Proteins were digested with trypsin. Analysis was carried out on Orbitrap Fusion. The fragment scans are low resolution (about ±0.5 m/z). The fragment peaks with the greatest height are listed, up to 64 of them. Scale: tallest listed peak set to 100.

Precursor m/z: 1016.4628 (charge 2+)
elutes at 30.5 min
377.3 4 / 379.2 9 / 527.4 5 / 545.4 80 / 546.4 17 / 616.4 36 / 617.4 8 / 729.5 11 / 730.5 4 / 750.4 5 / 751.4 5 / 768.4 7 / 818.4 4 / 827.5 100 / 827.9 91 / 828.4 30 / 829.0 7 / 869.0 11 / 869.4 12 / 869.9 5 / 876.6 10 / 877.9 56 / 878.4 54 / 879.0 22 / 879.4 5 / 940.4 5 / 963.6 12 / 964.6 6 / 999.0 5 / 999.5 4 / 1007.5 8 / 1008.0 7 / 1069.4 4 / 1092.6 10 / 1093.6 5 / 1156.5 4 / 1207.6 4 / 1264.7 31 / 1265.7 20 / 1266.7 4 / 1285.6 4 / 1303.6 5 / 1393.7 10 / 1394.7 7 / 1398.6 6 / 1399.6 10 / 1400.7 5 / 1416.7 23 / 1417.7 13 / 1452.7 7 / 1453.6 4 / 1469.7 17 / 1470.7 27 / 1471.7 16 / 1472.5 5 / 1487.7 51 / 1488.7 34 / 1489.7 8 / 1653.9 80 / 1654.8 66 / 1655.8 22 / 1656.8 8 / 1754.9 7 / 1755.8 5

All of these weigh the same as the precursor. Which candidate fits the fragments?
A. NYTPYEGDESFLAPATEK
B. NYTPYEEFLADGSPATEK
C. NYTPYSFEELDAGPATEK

Best fit: A

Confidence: 99%
Fragment ions: y3 377.3 | b3 379.2 | y5-H2O 527.4 | y5 545.4 | y5 M+1 546.4 | y6 616.4 | y6 M+1 617.4 | y7 729.5 | y7 M+1 730.5 | b6-H2O 750.4 | b6-NH3 751.4 | b6 768.4 | y15-H2O 2+ 818.4 | y15 2+ 827.5 | y16-H2O 2+ 869.0 | y8 876.6 | y16 2+ 877.9 | b8 940.4 | y9 963.6 | y9 M+1 964.6 | precursor-H2O 2+ 1007.5 | b9 1069.4 | y10 1092.6 | y10 M+1 1093.6 | b10 1156.5 | y11 1207.6 | y12 1264.7 | y12 M+1 1265.7 | b11-H2O 1285.6 | b11 1303.6 | y13 1393.7 | y13 M+1 1394.7 | b12-H2O 1398.6 | b12-NH3 1399.6 | b12-NH3 M+1 1400.7 | b12 1416.7 | b12 M+1 1417.7 | b13-H2O 1469.7 | b13-NH3 1470.7 | b13-NH3 M+1 1471.7 | b13 1487.7 | b13 M+1 1488.7 | y15 1653.9 | y15 M+1 1654.8 | b15 1655.8 | b15 M+1 1656.8 | y16 1754.9 | y16 M+1 1755.8